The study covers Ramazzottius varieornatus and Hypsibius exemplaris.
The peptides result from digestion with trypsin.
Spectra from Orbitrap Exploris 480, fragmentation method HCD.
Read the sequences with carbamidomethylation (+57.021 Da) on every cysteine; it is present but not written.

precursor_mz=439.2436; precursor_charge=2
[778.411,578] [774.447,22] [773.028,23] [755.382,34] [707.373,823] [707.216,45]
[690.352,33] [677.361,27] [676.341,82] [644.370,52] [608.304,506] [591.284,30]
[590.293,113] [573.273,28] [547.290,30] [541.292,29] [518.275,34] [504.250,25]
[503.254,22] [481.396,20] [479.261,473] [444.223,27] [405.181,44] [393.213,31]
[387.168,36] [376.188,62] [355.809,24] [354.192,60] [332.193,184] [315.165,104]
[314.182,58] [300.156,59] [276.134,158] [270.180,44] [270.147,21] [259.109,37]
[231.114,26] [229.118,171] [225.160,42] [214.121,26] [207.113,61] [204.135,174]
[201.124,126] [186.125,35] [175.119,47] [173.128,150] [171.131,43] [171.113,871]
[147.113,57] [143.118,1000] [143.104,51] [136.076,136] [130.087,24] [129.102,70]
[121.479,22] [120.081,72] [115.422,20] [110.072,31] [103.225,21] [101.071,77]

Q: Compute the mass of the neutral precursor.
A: A neutral mass of 876.473 Da follows from (m/z − 1.00728) × 2.

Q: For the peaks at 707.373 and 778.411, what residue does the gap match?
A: It works out to 71.038, which fits alanine (A) (residue mass 71.037).

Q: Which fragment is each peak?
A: immonium Q at 101.07 | immonium F at 120.08 | y1-H2O at 129.10 | y1-NH3 at 130.09 | a2 at 143.12 | y1 at 147.11 | b2 at 171.11 | y2-H2O at 186.13 | internal VE-CO at 201.12 | y2 at 204.14 | internal VE at 229.12 | b3 at 270.18 | internal FQ at 276.13 | internal AVE at 300.16 | y3-H2O at 314.18 | y3-NH3 at 315.17 | y3 at 332.19 | y6++ at 354.19 | internal VEF at 376.19 | y4 at 479.26 | y5-H2O at 590.29 | y5-NH3 at 591.28 | y5 at 608.30 | y6-NH3 at 690.35 | y6 at 707.37 | y7 at 778.41

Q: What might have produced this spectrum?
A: VAVEFQGK
Reliability: firm, 99%
Could also be: nothing close

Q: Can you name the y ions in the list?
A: y1, y2, y3, y4, y5, y6 and y7.